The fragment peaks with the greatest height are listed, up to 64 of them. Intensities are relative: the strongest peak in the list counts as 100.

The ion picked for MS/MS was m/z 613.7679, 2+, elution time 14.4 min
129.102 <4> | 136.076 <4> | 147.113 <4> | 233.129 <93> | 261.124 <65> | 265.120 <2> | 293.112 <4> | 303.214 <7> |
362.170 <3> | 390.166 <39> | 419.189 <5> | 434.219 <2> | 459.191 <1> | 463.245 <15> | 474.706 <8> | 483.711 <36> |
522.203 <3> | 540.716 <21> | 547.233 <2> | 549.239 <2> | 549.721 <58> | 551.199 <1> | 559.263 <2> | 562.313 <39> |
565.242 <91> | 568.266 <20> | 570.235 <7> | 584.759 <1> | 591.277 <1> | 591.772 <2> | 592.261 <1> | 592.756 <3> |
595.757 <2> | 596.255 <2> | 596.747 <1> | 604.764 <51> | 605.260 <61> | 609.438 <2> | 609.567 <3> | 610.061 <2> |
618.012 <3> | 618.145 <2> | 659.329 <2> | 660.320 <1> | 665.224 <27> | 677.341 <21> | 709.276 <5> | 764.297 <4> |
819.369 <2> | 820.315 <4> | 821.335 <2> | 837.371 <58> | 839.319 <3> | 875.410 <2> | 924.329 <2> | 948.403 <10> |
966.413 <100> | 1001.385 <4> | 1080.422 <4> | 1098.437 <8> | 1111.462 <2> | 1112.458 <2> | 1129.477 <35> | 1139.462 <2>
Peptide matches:
* PYEC[+57.0215]DVC[+57.0215]RK - 0.99
Modified residues: carbamidomethylation on C4 and carbamidomethylation on C7
Calculated monoisotopic mass: 1225.5220 Da
Error: -0.6 ppm
Explained intensity: 84%
Neutral mass: 1225.521 Da
Order not shown by the fragments: none
Annotation: 129.102 y1-H2O; 136.076 imm. Y; 147.113 y1; 233.129 a2; 261.124 b2; 265.120 int YE-CO; 293.112 int YE; 303.214 y2; 362.170 a3; 390.166 b3; 419.189 y6^2+; 463.245 y3; 474.706 y7-H2O^2+; 483.711 y7^2+; 540.716 b8^2+; 562.313 y4; 565.242 y8^2+; 604.764 precursor-H2O^2+; 605.260 precursor-NH3^2+; 659.329 y5-H2O; 660.320 y5-NH3; 665.224 b5; 677.341 y5; 764.297 b6; 837.371 y6; 924.329 b7; 948.403 y7-H2O; 966.413 y7; 1080.422 b8; 1111.462 y8-H2O; 1112.458 y8-NH3; 1129.477 y8

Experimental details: The sample: run type: standard. The fragmentation method was HCD. These are synthetic peptides, not a digest.